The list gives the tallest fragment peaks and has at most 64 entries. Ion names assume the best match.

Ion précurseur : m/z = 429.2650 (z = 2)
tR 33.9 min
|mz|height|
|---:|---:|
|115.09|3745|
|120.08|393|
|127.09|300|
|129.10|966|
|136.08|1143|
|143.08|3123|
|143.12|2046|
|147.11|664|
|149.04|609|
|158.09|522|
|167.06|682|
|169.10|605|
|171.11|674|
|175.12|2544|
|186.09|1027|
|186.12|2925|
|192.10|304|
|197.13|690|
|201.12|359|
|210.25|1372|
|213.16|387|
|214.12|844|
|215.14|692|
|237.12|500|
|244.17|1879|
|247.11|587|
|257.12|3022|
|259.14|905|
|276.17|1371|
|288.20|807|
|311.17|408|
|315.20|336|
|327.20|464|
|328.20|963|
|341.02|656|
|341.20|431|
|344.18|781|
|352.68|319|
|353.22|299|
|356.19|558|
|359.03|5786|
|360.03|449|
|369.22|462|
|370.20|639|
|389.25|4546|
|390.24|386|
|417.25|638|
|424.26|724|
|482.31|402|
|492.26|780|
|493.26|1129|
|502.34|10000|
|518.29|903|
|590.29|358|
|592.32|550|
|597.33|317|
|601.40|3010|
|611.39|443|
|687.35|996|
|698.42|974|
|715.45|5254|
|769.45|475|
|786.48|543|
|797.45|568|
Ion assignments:
y1 175.12
y2 276.17
y3 389.25
y4 502.34
y5 601.40
y6 715.45
y7 786.48
b2 143.08
b3 257.12
b4 356.19
y1-NH3 158.09
y2-NH3 259.14
y6-NH3 698.42
a2 115.09
a4 328.20
int AN 186.09
int NV-CO 186.12
int IT-H2O 197.13
int VL 213.16
int NV 214.12
int IT 215.14
int NVL 327.20
Likeliest peptide: AANVLITR (confidence 99%)
Matched intensity: 59% | Cleavages seen: 7 of 7 | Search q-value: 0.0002 | Observed mass: 856.515 Da

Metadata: Sample from Homo sapiens. The proteins were cleaved with trypsin. The peptide ions were fragmented by HCD; the mass spectrometer was LTQ Orbitrap.